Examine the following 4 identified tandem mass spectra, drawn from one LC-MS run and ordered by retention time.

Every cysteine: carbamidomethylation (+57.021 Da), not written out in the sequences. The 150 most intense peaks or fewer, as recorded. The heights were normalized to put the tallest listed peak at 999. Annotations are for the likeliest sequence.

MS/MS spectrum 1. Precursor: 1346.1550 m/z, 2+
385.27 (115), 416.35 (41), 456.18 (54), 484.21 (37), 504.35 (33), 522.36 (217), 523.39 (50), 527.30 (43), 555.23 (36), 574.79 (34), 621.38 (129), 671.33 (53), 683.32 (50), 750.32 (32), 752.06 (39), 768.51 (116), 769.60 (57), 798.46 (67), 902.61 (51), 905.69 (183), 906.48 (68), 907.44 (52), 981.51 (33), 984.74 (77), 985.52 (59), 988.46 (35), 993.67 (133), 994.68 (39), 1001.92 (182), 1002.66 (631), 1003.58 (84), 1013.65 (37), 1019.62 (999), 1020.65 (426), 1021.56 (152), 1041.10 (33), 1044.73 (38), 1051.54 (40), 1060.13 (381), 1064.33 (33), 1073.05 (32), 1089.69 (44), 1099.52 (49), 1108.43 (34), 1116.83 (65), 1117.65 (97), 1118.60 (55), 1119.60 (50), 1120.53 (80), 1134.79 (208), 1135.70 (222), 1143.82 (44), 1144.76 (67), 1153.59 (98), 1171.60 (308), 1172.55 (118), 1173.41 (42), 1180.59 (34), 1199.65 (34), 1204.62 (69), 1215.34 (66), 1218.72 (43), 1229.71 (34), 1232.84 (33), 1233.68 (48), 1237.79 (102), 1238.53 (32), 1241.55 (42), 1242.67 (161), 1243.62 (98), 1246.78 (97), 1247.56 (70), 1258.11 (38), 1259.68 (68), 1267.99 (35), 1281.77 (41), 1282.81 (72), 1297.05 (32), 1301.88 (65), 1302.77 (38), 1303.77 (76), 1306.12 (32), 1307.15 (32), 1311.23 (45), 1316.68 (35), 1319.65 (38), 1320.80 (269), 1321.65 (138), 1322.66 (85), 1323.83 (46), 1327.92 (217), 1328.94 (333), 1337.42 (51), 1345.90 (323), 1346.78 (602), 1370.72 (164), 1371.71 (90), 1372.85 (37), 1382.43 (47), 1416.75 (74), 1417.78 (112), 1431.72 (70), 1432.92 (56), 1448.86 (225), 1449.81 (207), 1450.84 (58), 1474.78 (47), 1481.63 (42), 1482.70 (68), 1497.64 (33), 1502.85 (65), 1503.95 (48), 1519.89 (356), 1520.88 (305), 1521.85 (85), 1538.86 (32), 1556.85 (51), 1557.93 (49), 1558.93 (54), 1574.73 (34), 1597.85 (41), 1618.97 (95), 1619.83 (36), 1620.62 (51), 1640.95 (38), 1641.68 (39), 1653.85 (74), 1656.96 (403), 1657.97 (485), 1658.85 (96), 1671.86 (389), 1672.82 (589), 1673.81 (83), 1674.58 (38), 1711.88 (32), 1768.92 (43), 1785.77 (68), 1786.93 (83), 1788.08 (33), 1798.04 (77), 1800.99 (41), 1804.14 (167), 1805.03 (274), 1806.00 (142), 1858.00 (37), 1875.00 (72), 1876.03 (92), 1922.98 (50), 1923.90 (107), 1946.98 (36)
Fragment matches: 385.27 is y3+ | 522.36 is y4+ | 523.39 is y4+ isotope | 621.38 is y5+ | 768.51 is y6+ | 769.60 is y6+ isotope | 798.46 is b9-H2O+ | 902.61 is y14++ | 905.69 is y7+ | 1019.62 is y8+ | 1020.65 is y8+ isotope | 1134.79 is y9+ | 1153.59 is b12-H2O+ or b21++ | 1171.60 is b12+ | 1172.55 is b12+ isotope | 1237.79 is y22-H2O++ | 1242.67 is b13+ | 1243.62 is b13+ isotope | 1246.78 is y22++ | 1303.77 is y10-NH3+ | 1320.80 is y10+ | 1321.65 is y10+ isotope | 1370.72 is b14+ | 1371.71 is b14+ isotope | 1448.86 is y11+ | 1449.81 is y11+ isotope | 1502.85 is y12-NH3+ | 1503.95 is y12-NH3+ isotope | 1519.89 is y12+ | 1520.88 is y12+ isotope | 1538.86 is b15-H2O+ | 1556.85 is b15+ | 1557.93 is b15+ isotope | 1653.85 is b16-H2O+ | 1656.96 is y13+ | 1657.97 is y13+ isotope | 1671.86 is b16+ | 1768.92 is b17-NH3+ | 1786.93 is y14-NH3+ | 1788.08 is y14-NH3+ isotope | 1804.14 is y14+ | 1858.00 is y15-NH3+ | 1875.00 is y15+ | 1876.03 is y15+ isotope | 1922.98 is b18+
Candidates:
1. VVSTADDGAAFHAQWDNHFVHPIR selected as M+1 - 95%
2. VVSTADDGAAFHAQWDN[Deamidated]HFVHPIR - 5%

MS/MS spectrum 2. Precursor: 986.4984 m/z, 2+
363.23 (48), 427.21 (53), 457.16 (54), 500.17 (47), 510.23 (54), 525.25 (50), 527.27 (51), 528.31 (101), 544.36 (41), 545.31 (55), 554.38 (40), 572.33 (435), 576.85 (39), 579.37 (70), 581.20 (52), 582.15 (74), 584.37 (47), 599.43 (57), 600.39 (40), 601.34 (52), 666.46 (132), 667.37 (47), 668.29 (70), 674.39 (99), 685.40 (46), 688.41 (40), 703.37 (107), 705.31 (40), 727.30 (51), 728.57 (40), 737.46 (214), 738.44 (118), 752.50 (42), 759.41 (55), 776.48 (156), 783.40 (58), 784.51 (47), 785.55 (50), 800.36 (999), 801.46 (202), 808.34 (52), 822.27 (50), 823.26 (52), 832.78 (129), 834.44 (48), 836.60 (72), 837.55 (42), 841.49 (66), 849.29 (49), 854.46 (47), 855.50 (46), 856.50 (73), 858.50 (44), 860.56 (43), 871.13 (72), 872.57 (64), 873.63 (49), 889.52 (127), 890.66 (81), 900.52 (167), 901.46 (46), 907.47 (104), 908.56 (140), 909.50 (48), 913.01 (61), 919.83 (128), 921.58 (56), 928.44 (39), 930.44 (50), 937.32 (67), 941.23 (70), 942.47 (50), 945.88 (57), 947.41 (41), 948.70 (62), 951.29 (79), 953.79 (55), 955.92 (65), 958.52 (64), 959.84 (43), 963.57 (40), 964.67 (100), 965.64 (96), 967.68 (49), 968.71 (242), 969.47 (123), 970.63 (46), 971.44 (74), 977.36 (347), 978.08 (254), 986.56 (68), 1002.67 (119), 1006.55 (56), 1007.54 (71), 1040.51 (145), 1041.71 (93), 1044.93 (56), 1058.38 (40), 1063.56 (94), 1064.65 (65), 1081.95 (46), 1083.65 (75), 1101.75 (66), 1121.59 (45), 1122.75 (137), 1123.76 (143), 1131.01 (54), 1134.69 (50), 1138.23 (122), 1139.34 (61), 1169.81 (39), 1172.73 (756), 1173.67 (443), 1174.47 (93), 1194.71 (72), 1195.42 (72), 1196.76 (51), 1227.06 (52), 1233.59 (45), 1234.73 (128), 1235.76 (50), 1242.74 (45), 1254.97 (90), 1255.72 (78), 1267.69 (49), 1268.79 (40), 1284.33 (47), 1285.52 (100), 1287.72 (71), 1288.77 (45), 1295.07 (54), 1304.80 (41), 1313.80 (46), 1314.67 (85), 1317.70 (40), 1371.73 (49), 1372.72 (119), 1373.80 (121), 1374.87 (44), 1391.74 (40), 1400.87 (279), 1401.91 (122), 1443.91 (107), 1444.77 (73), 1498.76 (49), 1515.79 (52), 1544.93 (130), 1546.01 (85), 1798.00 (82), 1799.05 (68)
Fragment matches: 528.31 is y5-NH3+ | 544.36 is a6+ | 545.31 is y5+ | 554.38 is b6-H2O+ | 572.33 is b6+ | 668.29 is b7-NH3+ | 685.40 is b7+ | 688.41 is y6-NH3+ | 705.31 is y6+ | 759.41 is y7-NH3+ | 776.48 is y7+ | 783.40 is b8-NH3+ | 800.36 is b8+ | 801.46 is b8+ isotope | 854.46 is b9-NH3+ | 889.52 is y8+ | 890.66 is y8+ isotope | 977.36 is precursor-H2O++ | 1002.67 is y9+ | 1101.75 is y10+ | 1172.73 is y11+ | 1173.67 is y11+ isotope | 1196.76 is b12+ | 1267.69 is b13+ | 1268.79 is b13+ isotope | 1287.72 is y12+ | 1288.77 is y12+ isotope | 1400.87 is y13+ | 1401.91 is y13+ isotope | 1515.79 is y14+ | 1798.00 is b18+ | 1799.05 is b18+ isotope
Candidates:
1. GGGREDLDAVILACAGLER - 99%

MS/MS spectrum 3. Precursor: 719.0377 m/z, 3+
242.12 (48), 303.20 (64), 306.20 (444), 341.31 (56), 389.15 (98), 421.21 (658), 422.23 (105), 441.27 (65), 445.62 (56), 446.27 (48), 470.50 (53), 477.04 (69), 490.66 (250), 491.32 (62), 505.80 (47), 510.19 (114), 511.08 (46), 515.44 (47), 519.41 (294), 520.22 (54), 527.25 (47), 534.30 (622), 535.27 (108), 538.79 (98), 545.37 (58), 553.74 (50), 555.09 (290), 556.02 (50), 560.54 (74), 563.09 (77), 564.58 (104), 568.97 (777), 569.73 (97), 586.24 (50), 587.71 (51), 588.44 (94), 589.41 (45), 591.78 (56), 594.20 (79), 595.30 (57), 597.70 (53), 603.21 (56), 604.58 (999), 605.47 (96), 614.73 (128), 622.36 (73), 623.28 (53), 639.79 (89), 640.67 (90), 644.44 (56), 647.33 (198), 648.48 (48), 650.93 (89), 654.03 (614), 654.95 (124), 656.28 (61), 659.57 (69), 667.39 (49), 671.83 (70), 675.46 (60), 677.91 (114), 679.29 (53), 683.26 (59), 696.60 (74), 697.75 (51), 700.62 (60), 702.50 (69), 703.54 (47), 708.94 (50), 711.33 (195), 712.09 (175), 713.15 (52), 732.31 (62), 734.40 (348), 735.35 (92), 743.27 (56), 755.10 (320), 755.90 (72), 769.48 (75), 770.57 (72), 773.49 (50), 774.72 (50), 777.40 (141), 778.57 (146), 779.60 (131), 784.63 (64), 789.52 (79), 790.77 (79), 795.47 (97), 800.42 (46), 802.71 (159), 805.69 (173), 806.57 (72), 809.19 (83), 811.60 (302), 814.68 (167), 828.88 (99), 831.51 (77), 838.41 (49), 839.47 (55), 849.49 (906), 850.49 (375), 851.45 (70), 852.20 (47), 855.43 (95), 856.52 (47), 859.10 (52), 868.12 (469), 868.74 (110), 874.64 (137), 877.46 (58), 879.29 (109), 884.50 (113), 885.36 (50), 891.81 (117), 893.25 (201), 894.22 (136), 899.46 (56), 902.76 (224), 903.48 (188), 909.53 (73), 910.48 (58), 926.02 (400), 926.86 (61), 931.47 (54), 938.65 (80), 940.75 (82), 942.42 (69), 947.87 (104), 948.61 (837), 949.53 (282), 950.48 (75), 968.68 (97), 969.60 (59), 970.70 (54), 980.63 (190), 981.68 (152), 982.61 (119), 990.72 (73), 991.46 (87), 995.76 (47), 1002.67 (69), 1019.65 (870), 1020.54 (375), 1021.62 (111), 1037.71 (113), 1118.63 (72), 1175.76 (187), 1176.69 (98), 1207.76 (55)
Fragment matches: 306.20 is y2+ | 421.21 is y3+ | 422.23 is y3+ isotope | 519.41 is b11++ | 534.30 is y4+ | 535.27 is y4+ isotope | 568.97 is b12++ | 588.44 is y11++ | 604.58 is b13++ | 622.36 is b6+ | 647.33 is y5+ | 648.48 is y5+ isotope | 654.03 is b14++ | 711.33 is b15++ | 734.40 is y6+ | 735.35 is y6+ isotope | 755.10 is b16++ | 778.57 is b8+ | 811.60 is b17++ | 849.49 is y7+ | 850.49 is y7+ isotope | 868.12 is b18++ | 909.53 is b9+ | 948.61 is y8+ | 949.53 is y8+ isotope | 980.63 is b10+ | 981.68 is b10+ isotope | 1019.65 is y9+ | 1020.54 is y9+ isotope | 1175.76 is y11+ | 1176.69 is y11+ isotope | 1207.76 is b13+
Candidates:
1. PRVPGDVGMAGVAVDSILDMR - 99%

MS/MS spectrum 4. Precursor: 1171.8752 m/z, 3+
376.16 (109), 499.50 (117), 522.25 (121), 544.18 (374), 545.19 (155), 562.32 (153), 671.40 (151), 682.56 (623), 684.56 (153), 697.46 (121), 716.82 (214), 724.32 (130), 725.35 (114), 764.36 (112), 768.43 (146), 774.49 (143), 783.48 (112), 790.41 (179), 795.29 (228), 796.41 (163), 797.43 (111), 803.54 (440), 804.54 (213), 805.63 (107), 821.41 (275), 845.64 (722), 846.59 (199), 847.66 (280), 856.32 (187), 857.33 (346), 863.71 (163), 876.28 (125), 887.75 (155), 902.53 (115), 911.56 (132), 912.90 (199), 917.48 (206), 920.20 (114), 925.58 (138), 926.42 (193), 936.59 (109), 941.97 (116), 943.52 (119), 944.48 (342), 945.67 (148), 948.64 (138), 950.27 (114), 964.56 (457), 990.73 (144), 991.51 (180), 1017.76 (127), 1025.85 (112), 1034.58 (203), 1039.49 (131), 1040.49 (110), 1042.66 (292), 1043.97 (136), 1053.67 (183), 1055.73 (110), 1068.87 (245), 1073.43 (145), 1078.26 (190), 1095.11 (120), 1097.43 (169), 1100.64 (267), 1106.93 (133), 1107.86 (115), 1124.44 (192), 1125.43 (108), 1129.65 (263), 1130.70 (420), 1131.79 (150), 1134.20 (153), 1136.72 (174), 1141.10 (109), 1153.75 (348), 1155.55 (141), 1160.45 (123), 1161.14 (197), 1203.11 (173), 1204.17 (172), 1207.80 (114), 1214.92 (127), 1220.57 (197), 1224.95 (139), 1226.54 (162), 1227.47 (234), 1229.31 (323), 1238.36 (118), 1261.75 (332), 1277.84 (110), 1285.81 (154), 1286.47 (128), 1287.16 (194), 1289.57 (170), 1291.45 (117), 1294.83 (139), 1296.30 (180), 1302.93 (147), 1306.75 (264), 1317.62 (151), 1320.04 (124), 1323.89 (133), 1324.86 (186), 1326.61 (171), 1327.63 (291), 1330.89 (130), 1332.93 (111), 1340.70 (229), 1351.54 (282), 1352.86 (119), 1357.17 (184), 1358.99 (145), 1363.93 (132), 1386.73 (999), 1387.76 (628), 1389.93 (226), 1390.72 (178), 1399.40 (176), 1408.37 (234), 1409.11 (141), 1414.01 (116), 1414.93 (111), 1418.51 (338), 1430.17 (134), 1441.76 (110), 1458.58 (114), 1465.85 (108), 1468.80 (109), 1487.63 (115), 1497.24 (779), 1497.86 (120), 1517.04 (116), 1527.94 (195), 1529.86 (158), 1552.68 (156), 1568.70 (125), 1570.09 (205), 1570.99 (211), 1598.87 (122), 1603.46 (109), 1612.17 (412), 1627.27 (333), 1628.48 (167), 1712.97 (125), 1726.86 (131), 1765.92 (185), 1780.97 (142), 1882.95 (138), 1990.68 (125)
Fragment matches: 522.25 is b4+ | 562.32 is b5-NH3+ | 682.56 is y6+ | 845.64 is y7+ | 846.59 is y7+ isotope | 857.33 is y14++ | 944.48 is y8+ | 945.67 is y8+ isotope | 964.56 is y16++ | 1039.49 is b9-H2O+ | 1040.49 is b9-H2O+ isotope | 1130.70 is y10+ | 1131.79 is y10+ isotope | 1226.54 is b10-NH3+ | 1229.31 is y20++ | 1261.75 is y11+ | 1285.81 is b21++ | 1351.54 is y22++ | 1386.73 is y23++ | 1527.94 is y13+ | 1568.70 is b13-H2O+ | 1612.17 is y27++
Candidates:
1. QYTEGYAEDWDLDTLWHEMGQ[Deamidated]VYPVELPK - 95%

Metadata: In terms of species, the sample is from Cutibacterium granulosum DSM 20700. Protein digestion was performed with trypsin. The fragmentation method was CID, and the measurements were made on Orbitrap Fusion Lumos. Fragment masses are of low resolution, good to about 0.5 m/z.